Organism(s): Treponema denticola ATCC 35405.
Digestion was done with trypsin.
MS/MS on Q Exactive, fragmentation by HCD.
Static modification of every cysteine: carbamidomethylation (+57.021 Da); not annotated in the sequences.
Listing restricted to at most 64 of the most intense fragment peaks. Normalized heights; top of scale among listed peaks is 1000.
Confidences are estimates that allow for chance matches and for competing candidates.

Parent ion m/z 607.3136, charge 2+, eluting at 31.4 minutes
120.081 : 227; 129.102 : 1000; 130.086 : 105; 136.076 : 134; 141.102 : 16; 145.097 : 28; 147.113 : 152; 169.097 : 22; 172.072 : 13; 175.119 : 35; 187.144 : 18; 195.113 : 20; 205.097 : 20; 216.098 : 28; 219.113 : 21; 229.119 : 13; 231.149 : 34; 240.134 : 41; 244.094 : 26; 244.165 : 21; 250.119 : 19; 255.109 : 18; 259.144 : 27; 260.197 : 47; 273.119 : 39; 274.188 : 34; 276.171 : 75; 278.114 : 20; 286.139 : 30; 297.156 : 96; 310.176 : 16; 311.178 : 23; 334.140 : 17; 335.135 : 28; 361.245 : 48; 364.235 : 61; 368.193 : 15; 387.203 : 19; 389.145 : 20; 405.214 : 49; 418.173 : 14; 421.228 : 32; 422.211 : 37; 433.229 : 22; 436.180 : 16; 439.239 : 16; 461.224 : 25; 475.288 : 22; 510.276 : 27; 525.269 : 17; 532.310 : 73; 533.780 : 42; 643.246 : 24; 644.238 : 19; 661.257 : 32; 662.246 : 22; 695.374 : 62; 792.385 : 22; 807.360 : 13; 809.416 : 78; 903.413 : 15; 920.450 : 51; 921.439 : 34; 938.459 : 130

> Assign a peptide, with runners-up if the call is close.
FKENYGNTLK
ID confidence: secure, 99%

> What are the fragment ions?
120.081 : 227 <F immonium>; 129.102 : 1000 <y1-H2O>; 130.086 : 105 <y1-NH3>; 136.076 : 134 <Y immonium>; 141.102 : 16 <none>; 145.097 : 28 <none>; 147.113 : 152 <y1>; 169.097 : 22 <none>; 172.072 : 13 <internal-GN>; 175.119 : 35 <none>; 187.144 : 18 <none>; 195.113 : 20 <none>; 205.097 : 20 <none>; 216.098 : 28 <internal-NT>; 219.113 : 21 <none>; 229.119 : 13 <none>; 231.149 : 34 <none>; 240.134 : 41 <none>; 244.094 : 26 <internal-EN>; 244.165 : 21 <none>; 250.119 : 19 <internal-NY-CO>; 255.109 : 18 <internal-GNT-H2O>; 259.144 : 27 <b2-NH3>; 260.197 : 47 <y2>; 273.119 : 39 <internal-GNT>; 274.188 : 34 <none>; 276.171 : 75 <b2>; 278.114 : 20 <internal-NY>; 286.139 : 30 <none>; 297.156 : 96 <none>; 310.176 : 16 <none>; 311.178 : 23 <none>; 334.140 : 17 <none>; 335.135 : 28 <internal-NYG>; 361.245 : 48 <y3>; 364.235 : 61 <none>; 368.193 : 15 <none>; 387.203 : 19 <b3-H2O>; 389.145 : 20 <none>; 405.214 : 49 <b3>; 418.173 : 14 <none>; 421.228 : 32 <none>; 422.211 : 37 <none>; 433.229 : 22 <none>; 436.180 : 16 <internal-YGNT>; 439.239 : 16 <none>; 461.224 : 25 <y8-NH3++>; 475.288 : 22 <y4>; 510.276 : 27 <none>; 525.269 : 17 <y9-NH3++>; 532.310 : 73 <y5>; 533.780 : 42 <y9++>; 643.246 : 24 <none>; 644.238 : 19 <none>; 661.257 : 32 <none>; 662.246 : 22 <none>; 695.374 : 62 <y6>; 792.385 : 22 <y7-NH3>; 807.360 : 13 <none>; 809.416 : 78 <y7>; 903.413 : 15 <none>; 920.450 : 51 <y8-H2O>; 921.439 : 34 <y8-NH3>; 938.459 : 130 <y8>